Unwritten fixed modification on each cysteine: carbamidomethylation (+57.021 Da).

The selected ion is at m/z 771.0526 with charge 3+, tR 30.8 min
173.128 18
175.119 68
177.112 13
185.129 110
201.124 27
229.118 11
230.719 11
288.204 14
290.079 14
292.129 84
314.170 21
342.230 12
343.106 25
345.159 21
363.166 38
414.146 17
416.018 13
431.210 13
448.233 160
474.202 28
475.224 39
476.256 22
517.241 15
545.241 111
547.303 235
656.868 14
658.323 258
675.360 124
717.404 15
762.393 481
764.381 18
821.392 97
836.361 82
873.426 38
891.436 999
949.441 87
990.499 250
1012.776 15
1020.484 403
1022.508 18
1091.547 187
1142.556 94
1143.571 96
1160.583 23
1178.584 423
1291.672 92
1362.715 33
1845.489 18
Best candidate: AIECAIYQAISTVESQVCLR
Estimated confidence: near certain
Lower-ranked matches: none
Formula: C98H163N27O33S2
Monoisotopic mass: 2310.1348 Da
Mass error: +0.5 ppm
Bond coverage: 18 of 19
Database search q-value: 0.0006
From protein: Phosphate acyltransferase (plsX, A0AAE7P800)
Location: 298-317
Protein's organism: Helicobacter pylori
Fragment assignments:
mz,ion
175.119,y1 +R
288.204,y2 +L
448.233,y3 +C
547.303,y4 +V
675.360,y5 +Q
762.393,y6 +S
891.436,y7 +E
990.499,y8 +V
1091.547,y9 +T
1178.584,y10 +S
1291.672,y11 +I
1362.715,y12 +A
185.129,b2 +AI
314.170,b3 +E
474.202,b4 +C
545.241,b5 +A
658.323,b6 +I
821.392,b7 +Y
949.441,b8 +Q
1020.484,b9 +A
431.210,y3-NH3
873.426,y7-H2O
1160.583,y10-H2O
517.241,a5
173.128,internal IS-CO
201.124,internal IS
229.118,internal VE
290.079,internal EC
292.129,internal YQ
345.159,internal CAI
363.166,internal YQA

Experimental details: Experimental condition: organism: Helicobacter pylori. Protein cleavage by trypsin.